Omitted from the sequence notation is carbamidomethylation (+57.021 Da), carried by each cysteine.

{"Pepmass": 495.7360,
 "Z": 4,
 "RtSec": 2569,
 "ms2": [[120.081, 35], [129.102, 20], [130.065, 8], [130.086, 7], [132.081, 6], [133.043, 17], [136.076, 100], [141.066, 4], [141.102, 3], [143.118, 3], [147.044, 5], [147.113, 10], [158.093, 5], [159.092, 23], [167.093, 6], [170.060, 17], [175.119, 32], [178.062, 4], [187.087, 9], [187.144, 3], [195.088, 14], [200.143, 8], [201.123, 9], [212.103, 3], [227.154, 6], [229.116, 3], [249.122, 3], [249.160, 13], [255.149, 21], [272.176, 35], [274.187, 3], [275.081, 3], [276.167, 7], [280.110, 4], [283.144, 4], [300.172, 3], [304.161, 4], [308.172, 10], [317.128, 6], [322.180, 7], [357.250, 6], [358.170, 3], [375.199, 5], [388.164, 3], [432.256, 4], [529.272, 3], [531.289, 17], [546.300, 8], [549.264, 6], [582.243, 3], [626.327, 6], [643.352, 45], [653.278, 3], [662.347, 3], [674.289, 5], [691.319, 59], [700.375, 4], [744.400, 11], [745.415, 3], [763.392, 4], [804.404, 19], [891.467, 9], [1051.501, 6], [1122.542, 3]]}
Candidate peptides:
  YLGHINCACFTPNKER (prob. 99%)
Modifications: only the fixed ones | Elemental formula: C85H130N26O25S2 | Monoisotopic mass: 1978.9142 Da | Share of listed intensity explained: 48% | Bond coverage: 9 of 15 | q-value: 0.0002 | Protein's organism: Treponema denticola | Order not shown by the fragments: Y1-C7
Ion assignments: [(120.081, "imm. F"), (133.043, "imm. C(cam)"), (136.076, "imm. Y"), (158.093, "y1-NH3"), (167.093, "int GH-CO"), (175.119, "y1"), (195.088, "int GH"), (212.103, "int PN"), (249.122, "int FT"), (249.160, "a2"), (275.081, "int NC"), (304.161, "y2"), (308.172, "int LGH"), (322.180, "y5^2"), (388.164, "int INC"), (432.256, "y3"), (529.272, "y4-NH3"), (546.300, "y4"), (626.327, "y5-NH3"), (643.352, "y5"), (744.400, "y6"), (891.467, "y7"), (1051.501, "y8"), (1122.542, "y9")]

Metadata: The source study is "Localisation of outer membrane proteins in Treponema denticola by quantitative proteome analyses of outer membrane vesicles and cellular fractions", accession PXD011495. Sample source (organism): Treponema denticola ATCC 35405. Sample details: strain: ATCC 35405. Proteins were cut into peptides with trypsin. The mass spectrometer used for acquisition was Q Exactive.